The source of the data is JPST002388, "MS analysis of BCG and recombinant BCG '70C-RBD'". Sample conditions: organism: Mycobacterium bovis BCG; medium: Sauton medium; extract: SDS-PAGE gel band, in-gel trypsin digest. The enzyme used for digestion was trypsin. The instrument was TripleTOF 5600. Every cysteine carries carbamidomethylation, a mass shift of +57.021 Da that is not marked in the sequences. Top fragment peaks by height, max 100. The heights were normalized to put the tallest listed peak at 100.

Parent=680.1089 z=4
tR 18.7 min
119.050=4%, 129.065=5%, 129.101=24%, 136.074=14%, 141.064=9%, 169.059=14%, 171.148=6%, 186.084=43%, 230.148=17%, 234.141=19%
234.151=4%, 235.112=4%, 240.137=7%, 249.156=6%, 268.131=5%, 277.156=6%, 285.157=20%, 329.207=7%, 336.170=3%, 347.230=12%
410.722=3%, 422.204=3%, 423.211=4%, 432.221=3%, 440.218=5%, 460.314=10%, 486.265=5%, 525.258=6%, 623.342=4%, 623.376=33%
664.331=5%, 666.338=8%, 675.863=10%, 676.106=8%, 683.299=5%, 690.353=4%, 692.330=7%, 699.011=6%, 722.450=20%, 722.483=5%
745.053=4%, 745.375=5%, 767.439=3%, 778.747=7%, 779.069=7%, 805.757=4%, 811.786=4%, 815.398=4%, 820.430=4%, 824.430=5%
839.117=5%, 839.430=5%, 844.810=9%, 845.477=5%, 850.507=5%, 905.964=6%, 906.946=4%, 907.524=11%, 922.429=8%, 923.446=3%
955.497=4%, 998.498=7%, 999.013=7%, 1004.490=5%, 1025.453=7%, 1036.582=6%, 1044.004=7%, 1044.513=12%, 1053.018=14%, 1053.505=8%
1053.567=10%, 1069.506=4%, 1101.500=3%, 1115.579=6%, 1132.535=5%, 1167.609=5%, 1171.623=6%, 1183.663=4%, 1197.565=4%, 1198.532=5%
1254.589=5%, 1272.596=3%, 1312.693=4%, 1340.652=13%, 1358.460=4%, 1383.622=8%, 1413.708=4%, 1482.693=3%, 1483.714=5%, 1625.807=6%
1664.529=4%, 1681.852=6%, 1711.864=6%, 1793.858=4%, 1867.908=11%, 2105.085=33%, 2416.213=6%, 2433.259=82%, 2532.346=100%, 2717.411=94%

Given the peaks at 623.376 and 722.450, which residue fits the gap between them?
Observed difference: 99.074. Matching residue: valine (V). Residue mass: 99.068.

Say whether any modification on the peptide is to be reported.
The answer is no.

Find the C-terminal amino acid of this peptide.
Lysine [K].

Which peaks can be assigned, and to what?
234.14 (y(2)), 347.23 (y(3)), 460.31 (y(4)), 623.38 (y(5)), 722.45 (y(6)), 850.51 (y(7)), 907.52 (y(8)), 1036.58 (y(9)), 1312.69 (y(11)), 1413.71 (y(12)), 824.43 (y(14) 2+), 1004.49 (y(18) 2+), 2105.09 (y(19)), 1053.02 (y(19) 2+), 745.05 (y(20) 3+), 1167.61 (y(21) 2+), 778.75 (y(21) 3+), 2433.26 (y(22)), 2532.35 (y(23)), 186.08 (b(2)), 285.16 (b(3)), 767.44 (b(8)), 1681.85 (b(16)), 905.96 (b(17) 2+), 1867.91 (b(18)), 998.50 (b(19) 2+), 699.01 (b(20) 3+), 129.10 (y(1)-H2O), 1044.51 (y(19)-NH3 2+), 2416.21 (y(22)-NH3), 169.06 (b(2)-NH3), 268.13 (b(3)-NH3), 1053.57 (b(11)-NH3), 1793.86 (b(17)-NH3), 675.86 (prec-NH3 4+), 2717.41 (prec), 277.16 (int. YI), 136.07 (imm(Y))

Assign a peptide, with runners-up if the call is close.
GQVVTKPGTTTPHTEFEGQVYILSK
Confidence: very strong, 99%
Runners-up: -